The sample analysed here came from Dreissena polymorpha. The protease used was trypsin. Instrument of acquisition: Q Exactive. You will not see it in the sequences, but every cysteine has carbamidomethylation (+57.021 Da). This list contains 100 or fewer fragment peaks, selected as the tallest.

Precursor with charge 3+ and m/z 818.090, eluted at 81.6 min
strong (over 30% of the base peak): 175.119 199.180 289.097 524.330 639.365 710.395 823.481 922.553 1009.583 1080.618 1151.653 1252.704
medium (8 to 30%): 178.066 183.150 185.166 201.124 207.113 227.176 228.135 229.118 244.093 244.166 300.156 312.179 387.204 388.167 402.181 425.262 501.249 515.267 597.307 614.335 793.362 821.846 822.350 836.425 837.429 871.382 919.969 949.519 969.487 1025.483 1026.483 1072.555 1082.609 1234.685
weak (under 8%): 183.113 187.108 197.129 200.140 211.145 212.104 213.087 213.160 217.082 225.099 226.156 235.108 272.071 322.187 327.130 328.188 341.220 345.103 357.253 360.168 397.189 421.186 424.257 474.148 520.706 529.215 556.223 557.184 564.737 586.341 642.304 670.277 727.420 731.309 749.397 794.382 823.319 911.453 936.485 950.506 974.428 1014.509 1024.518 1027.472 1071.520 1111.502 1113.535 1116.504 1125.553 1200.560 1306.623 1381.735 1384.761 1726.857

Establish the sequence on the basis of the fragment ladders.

At charge 3+, a precursor m/z of 818.090 gives a neutral mass of 2451.248 Da.

y series, read from the C-terminus, starting from water plus a proton (19.018):
y1 175.119: +156.101 = R
y2 312.179: +137.060 = H
y3 425.262: +113.083 = L/I
y4 524.330: +99.068 = V
y5 639.365: +115.035 = D
y6 710.395: +71.030 = A
y7 823.481: +113.086 = L/I
y8 922.553: +99.072 = V
y9 1009.583: +87.030 = S
y10 1080.618: +71.035 = A
y11 1151.653: +71.035 = A
y12 1252.704: +101.051 = T
y13 1381.735: +129.031 = E
What remains between the final y ion and the whole peptide (MH+)? 1070.52 = residues left unassigned

The b-ion series, read from the N-terminus, with a start of 1.007 (one proton):
b2 227.176: +226.169 = perhaps L/I + L/I
b3 387.204: +160.028 = C(+57.02)
b4 515.267: +128.063 = Q
b5 614.335: +99.068 = V
b6 727.420: +113.085 = L/I
b? 1071.520: +344.100 = residues left unassigned
b? 1200.560: +129.040 = E

That gives [226.169]CQVL[344.100]ETAASVLADVLHR; these steps do not settle the rest. Any L could be I.

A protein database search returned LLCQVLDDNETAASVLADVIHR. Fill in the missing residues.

The gap of 226.169 is LL, calculated 226.168.
The gap of 344.100 is DDN, calculated 344.097.
The peptide's calculated mass is 2451.243 Da.

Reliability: 99%
Fragment ions:
y1 175.12
internal VL-CO 185.17
internal SV 187.11
a2 199.18
internal QV-CO 200.14
internal LD-CO 201.12
internal VL 213.16
b2 227.18
internal QV 228.14
internal LD 229.12
internal NE 244.09
internal CQ 289.10
internal LAD 300.16
y2 312.18
internal VLD 328.19
internal QVL 341.22
internal DDN 345.10
b3 387.20
internal CQV 388.17
internal LCQ 402.18
y3 425.26
internal DDNE 474.15
internal LCQV 501.25
b4 515.27
y4 524.33
a5 586.34
b5-NH3 597.31
b5 614.34
y5 639.37
y6 710.40
b6 727.42
y7 823.48
y17-NH3 2+ 911.45
y17 2+ 919.97
y8 922.55
y9 1009.58
y19-H2O 2+ 1024.52
b9 1071.52
y10 1080.62
y11 1151.65
b10 1200.56
y12-H2O 1234.69
y12 1252.70
y13 1381.74